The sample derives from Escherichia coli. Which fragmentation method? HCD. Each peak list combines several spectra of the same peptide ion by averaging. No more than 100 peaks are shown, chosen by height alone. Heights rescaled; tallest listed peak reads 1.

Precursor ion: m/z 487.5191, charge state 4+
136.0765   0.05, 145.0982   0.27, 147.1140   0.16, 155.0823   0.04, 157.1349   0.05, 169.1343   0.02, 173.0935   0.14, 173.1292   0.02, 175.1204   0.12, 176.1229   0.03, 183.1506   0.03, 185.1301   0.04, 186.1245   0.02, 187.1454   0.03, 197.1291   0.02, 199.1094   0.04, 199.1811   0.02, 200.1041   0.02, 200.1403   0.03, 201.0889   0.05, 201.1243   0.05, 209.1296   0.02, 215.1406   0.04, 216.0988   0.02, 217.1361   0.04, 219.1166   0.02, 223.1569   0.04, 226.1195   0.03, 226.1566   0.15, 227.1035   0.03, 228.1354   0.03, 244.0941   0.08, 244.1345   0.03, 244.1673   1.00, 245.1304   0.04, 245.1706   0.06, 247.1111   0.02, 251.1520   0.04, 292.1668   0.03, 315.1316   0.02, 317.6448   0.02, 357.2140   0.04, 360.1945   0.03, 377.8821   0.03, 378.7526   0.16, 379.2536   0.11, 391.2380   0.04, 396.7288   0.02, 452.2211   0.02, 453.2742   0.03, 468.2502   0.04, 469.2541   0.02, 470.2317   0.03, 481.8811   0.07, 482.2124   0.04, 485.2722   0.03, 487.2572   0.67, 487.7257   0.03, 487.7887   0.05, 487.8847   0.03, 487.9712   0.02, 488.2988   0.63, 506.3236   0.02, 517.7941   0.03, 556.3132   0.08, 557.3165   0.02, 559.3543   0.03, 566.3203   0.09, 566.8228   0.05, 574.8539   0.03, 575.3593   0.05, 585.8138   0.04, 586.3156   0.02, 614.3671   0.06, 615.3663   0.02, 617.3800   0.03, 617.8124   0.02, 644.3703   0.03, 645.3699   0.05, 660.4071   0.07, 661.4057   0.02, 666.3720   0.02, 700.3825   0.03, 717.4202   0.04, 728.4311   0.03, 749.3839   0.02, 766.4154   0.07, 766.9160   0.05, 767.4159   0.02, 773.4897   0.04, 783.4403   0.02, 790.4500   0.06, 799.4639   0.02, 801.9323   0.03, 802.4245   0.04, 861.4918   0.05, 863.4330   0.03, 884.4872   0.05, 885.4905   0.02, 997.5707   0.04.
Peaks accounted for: immonium Y (136.0765) | a2 (145.0982) | y1 (147.1140) | b2-18 (155.0823) | b2 (173.0935) | y2-18 (226.1566) | y2 (244.1673) | y2 iso1 (245.1706) | internal ADQ (315.1316) | internal LKD (357.2140) | y7-18^2+ (391.2380) | internal QLKD (485.2722) | y6 (728.4311) | y7 (799.4639)
Best hit: TADQYKITNIAQLKDPK
Assignment confidence: almost certain
Competing matches: none
Modifications: none | Share of listed intensity explained: 31% | Bonds covered: 5 of 16 | Species: Escherichia coli | Residues whose order the peaks leave open: T1-A2, D3-I10, Q12-D15